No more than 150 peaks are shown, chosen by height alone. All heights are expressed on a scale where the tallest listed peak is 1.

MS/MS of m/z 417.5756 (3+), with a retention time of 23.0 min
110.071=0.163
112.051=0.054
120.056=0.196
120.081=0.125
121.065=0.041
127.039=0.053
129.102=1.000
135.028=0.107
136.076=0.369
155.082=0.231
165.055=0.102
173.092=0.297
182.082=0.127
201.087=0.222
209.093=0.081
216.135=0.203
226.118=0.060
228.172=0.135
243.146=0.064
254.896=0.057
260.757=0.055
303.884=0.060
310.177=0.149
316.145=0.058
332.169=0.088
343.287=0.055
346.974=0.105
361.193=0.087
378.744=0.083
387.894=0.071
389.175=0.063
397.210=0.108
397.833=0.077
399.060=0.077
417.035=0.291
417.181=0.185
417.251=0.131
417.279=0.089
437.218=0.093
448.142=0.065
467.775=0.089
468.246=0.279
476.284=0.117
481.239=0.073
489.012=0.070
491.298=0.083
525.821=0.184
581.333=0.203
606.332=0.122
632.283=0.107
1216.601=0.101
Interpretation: AEVKNKIASKY - almost certain
Modified residues: none
Precursor mass error: +1.5 ppm
Intensity explained: 30%
Bonds covered: 7 of 10
Protein match: Calponin-3 (CNN3, Q15417)
Taxon: Homo sapiens
Neutral mass: 1249.705 Da
Order not shown by the fragments: A1-E2, K4-K6
Peak labels: immonium Y = 136.08 | a2 = 173.09 | y1 = 182.08 | b2 = 201.09 | y2 = 310.18 | y3 = 397.21 | y8-NH3++ = 467.78 | y4 = 468.25 | y8++ = 476.28 | y9++ = 525.82 | y5 = 581.33

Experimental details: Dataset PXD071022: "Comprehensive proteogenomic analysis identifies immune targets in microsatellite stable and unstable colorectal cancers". Biological source: Homo sapiens. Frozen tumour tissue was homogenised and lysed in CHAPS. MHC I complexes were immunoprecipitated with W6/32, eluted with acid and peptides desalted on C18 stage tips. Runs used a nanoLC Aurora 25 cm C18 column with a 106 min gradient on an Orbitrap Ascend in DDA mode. Prep note: protease digestion skipped. The instrument was Orbitrap Ascend.